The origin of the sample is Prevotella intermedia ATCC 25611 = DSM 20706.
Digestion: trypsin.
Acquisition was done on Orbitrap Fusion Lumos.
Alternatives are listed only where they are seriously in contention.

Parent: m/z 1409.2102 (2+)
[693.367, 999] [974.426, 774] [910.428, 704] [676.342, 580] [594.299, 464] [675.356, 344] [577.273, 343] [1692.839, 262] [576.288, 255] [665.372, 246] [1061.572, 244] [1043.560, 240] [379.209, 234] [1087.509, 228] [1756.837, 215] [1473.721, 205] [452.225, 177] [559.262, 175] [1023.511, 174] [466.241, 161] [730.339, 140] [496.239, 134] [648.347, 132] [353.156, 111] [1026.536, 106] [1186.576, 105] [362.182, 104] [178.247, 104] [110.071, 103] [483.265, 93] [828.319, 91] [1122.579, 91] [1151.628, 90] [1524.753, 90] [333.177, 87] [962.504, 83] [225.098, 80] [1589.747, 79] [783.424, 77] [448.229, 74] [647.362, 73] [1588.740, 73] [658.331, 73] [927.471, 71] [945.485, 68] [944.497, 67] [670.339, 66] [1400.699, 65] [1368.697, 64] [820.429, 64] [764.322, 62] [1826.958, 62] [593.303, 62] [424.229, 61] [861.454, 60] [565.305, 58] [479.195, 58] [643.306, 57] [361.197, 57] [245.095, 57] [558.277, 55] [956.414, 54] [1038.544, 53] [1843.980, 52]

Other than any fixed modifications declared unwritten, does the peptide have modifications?
Yes, report deamidation on N13 and oxidation on M20.

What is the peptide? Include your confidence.
QLHSQVPATVPAN(deam)SSIVLPM(ox)SFYADK
P(correct): 0.90
Could also be: QLHSQVPATVPAN(deam)SSIVLP(ox)MSFYADK - 0.05

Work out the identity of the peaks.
[(110.071, "H immonium"), (225.098, "HS internal"), (245.095, "PM(ox) internal"), (333.177, "y3+"), (353.156, "HSQ internal"), (361.197, "b3-H2O+"), (362.182, "b3-NH3+"), (379.209, "b3+"), (448.229, "b4-H2O+"), (452.225, "HSQV internal"), (466.241, "b4+"), (479.195, "PM(ox)SF internal"), (496.239, "y4+"), (576.288, "b5-H2O+"), (577.273, "b5-NH3+"), (594.299, "b5+"), (643.306, "y5+"), (665.372, "a6+"), (675.356, "b6-H2O+"), (676.342, "b6-NH3+"), (693.367, "b6+"), (730.339, "y6+"), (861.454, "b8+"), (910.428, "y8-CH4SO+"), (944.497, "b9-H2O+"), (945.485, "b9-NH3+"), (956.414, "y8-H2O+"), (962.504, "b9+"), (974.426, "y8+"), (1023.511, "y9-CH4SO+"), (1043.560, "b10-H2O+"), (1061.572, "b10+"), (1087.509, "y9+"), (1122.579, "y10-CH4SO+"), (1186.576, "y10+"), (1368.697, "y12-H2O+"), (1400.699, "precursor-NH3++"), (1473.721, "y13+"), (1524.753, "y14-CH4SO+"), (1588.740, "y14+"), (1589.747, "y14+ iso1"), (1692.839, "y16-CH4SO+"), (1756.837, "y16+"), (1826.958, "b18-NH3+"), (1843.980, "b18+")]

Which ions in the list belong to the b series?
b3, b4, b5, b6, b8, b9, b10 and b18.

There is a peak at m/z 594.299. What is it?
The ion b5+ accounts for m/z 594.299: the first 5 residues (QLHSQ), charge 1+.